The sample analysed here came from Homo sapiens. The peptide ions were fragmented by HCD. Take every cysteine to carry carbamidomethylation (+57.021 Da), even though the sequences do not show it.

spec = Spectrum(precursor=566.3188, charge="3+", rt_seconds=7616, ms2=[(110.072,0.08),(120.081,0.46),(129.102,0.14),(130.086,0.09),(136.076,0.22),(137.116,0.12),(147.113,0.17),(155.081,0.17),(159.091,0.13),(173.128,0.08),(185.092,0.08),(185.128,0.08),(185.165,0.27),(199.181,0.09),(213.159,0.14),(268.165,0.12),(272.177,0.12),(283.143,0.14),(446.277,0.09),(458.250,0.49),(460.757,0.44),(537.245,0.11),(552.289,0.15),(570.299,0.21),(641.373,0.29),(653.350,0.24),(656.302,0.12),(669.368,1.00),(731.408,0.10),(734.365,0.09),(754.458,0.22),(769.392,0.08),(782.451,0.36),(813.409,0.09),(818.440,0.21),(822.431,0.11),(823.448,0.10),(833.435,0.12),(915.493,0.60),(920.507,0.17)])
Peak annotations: 147.113 [y1 +K] | 446.277 [y3 +WI] | 731.408 [y6 +GVE] | 818.440 [y7 +S] | 915.493 [y8 +P] | 458.250 [y8++] | 570.299 [b6] | 669.368 [b7 +V] | 782.451 [b8 +I] | 129.102 [y1-H2O] | 130.086 [y1-NH3] | 552.289 [b6-H2O] | 641.373 [a7] | 754.458 [a8] | 185.092 [PS internal] | 185.165 [VI-CO internal] | 213.159 [VI internal] | 656.302 [PSGVEW internal] | 159.091 [Imm-W]
Possible peptides:
* GRPTASVIPSGVEWIK (confidence 90%)
Error: +2.2 ppm
Matched intensity: 60%
Backbone bonds with an ion: 7 of 15
From protein: Sulfide:quinone oxidoreductase, mitochondrial (SQOR, Q9Y6N5)
Residues the ladder does not order: G1-S6, G11-E13, W14-I15